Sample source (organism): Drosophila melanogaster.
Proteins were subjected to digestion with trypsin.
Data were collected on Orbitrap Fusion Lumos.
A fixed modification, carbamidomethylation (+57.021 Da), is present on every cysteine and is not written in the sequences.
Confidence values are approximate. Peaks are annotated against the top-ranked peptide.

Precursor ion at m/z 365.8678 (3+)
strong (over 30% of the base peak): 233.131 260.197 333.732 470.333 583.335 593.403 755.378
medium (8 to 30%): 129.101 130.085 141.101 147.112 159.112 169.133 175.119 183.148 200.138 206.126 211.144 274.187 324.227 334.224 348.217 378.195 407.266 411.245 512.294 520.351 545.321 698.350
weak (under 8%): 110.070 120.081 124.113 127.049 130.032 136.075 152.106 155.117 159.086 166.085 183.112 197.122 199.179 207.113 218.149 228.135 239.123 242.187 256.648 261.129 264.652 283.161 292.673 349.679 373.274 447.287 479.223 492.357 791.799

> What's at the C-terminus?
The residue is arginine (R).

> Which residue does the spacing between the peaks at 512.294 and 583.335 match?
Delta = 71.041; match: alanine (A) (residue mass 71.037).

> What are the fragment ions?
m/z 583.34: y5
m/z 755.38: y7
m/z 200.14: a2
m/z 411.25: y3
m/z 512.29: y4
m/z 378.20: y7++
m/z 698.35: y6
m/z 274.19: y2
m/z 175.12: y1
m/z 206.13: y3++
m/z 228.14: b2
m/z 349.68: y6++
m/z 256.65: y4++
m/z 283.16: y5-H2O++
m/z 110.07: H immonium

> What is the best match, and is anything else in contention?
NLLGDATHVR
Posterior probability: 0.99

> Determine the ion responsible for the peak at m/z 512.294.
The annotation at m/z 512.294 is y4, which stands for the last 4 residues (THVR), charge 1+.

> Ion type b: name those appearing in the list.
b2.

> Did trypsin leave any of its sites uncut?
None.

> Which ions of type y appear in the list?
y1, y2, y3, y4, y5, y6 and y7.